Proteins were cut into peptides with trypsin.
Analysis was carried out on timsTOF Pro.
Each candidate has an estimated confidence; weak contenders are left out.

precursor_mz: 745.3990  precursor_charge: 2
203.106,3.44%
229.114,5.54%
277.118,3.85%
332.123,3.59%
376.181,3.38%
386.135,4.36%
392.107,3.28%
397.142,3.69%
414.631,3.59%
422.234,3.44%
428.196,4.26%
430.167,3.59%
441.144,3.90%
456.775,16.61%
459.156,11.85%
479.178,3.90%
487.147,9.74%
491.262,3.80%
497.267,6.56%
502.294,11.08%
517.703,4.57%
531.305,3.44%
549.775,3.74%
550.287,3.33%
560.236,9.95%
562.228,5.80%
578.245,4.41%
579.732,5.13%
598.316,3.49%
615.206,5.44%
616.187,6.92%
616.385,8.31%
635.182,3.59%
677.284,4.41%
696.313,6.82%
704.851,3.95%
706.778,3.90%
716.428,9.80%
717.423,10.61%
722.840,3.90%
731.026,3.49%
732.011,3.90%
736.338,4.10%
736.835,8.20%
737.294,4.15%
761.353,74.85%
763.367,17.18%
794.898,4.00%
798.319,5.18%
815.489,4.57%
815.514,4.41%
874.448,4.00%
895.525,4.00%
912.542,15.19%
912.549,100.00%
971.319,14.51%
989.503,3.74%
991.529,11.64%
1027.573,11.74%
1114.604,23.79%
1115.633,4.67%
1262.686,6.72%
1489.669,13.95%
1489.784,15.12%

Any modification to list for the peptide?
No, nothing to report.

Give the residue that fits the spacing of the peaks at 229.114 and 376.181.
The distance between the peaks is 147.067, which fits the residue mass of phenylalanine (F), 147.068.

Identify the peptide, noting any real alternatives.
VEFSDPVTLDLVR
Confidence: 99%

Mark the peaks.
b_2 (229.114) | b_3 (376.181) | y_8 2+ (456.775) | y_4 (502.294) | b_5-H2O (560.236) | b_5 (578.245) | y_6 (716.428) | y_7 (815.489) | y_8-NH3 (895.525) | y_8 (912.549) | y_9 (1027.573) | y_10 (1114.604) | p (1489.784)

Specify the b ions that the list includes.
b2, b3 and b5.